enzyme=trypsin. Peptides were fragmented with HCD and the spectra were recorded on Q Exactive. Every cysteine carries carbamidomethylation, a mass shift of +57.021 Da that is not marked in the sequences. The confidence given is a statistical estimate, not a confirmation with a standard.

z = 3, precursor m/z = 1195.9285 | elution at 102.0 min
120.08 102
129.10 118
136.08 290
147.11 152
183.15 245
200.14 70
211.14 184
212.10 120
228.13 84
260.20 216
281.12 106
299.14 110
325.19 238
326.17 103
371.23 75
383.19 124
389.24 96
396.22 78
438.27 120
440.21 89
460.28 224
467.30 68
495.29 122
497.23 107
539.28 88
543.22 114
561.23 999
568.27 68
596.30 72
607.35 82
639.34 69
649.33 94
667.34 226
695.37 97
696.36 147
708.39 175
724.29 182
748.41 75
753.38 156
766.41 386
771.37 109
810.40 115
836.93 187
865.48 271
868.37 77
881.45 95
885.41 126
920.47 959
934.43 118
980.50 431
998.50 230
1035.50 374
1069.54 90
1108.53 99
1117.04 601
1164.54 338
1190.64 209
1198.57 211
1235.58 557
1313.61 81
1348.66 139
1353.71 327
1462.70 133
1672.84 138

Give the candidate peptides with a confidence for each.
1. VAGGPLGDVVDPIYPGGSFDPLNLAEDPDTFAELK (confidence 0.99)

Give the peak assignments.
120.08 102 imm F
129.10 118 y_1-H2O
136.08 290 imm Y
147.11 152 y_1
183.15 245 int PL-CO
200.14 70 a_3
211.14 184 int PL
212.10 120 int GGP
228.13 84 b_3
260.20 216 y_2
281.12 106 none
299.14 110 int PGGS
325.19 238 int PLN
326.17 103 none
371.23 75 y_3-H2O
383.19 124 int PLGD
389.24 96 y_3
396.22 78 none
438.27 120 int PLNL
440.21 89 int DPLN
460.28 224 y_4
467.30 68 a_6
495.29 122 b_6
497.23 107 none
539.28 88 none
543.22 114 none
561.23 999 int PGGSFD
568.27 68 none
596.30 72 none
607.35 82 y_5
639.34 69 a_8
649.33 94 b_8-H2O
667.34 226 b_8
695.37 97 none
696.36 147 none
708.39 175 y_6
724.29 182 none
748.41 75 none
753.38 156 none
766.41 386 b_9
771.37 109 none
810.40 115 none
836.93 187 y_15++
865.48 271 b_10
868.37 77 none
881.45 95 none
885.41 126 none
920.47 959 y_8
934.43 118 none
980.50 431 b_11
998.50 230 none
1035.50 374 y_9
1069.54 90 none
1108.53 99 y_21-NH3++
1117.04 601 y_21++
1164.54 338 y_10
1190.64 209 b_13
1198.57 211 y_22++
1235.58 557 y_11
1313.61 81 none
1348.66 139 y_12
1353.71 327 b_14
1462.70 133 y_13
1672.84 138 y_15

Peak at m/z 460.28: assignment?
The peak at m/z 460.28 is y_4: the last 4 residues (AELK), charge 1+.

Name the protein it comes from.
Chlorophyll a-b binding protein, chloroplastic (AXG93_3698s1160, A0A176VXF1), residues 176 to 210; the same sequence is also encoded elsewhere (other genes: 5).